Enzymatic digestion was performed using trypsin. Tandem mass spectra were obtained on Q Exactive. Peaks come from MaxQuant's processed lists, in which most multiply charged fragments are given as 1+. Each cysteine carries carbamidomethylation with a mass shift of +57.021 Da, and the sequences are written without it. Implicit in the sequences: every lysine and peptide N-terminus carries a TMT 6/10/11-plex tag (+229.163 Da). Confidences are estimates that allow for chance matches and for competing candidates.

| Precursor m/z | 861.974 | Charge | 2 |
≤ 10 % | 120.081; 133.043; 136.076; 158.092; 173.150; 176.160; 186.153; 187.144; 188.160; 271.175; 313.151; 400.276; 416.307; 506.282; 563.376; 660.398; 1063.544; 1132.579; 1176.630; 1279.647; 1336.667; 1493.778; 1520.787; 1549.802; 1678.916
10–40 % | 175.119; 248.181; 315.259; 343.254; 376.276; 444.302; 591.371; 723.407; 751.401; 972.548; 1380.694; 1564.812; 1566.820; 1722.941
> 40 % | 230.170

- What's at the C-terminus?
  Arginine, symbol R.

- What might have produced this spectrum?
  LTFCPTNLGTTIR
How sure: confident

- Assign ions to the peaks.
  120.081,imm. F
133.043,imm. C(cam)
158.092,y1-NH3
175.119,y1
230.170,cleaved tag
271.175,y2-NH3
313.151,int. PTN
315.259,a1
343.254,b1
416.307,a2
444.302,b2
563.376,a3
591.371,b3
660.398,y6
723.407,a4
751.401,b4
972.548,y9
1063.544,b7
1132.579,y10
1176.630,b8
1279.647,y11
1380.694,y12
1722.941,parent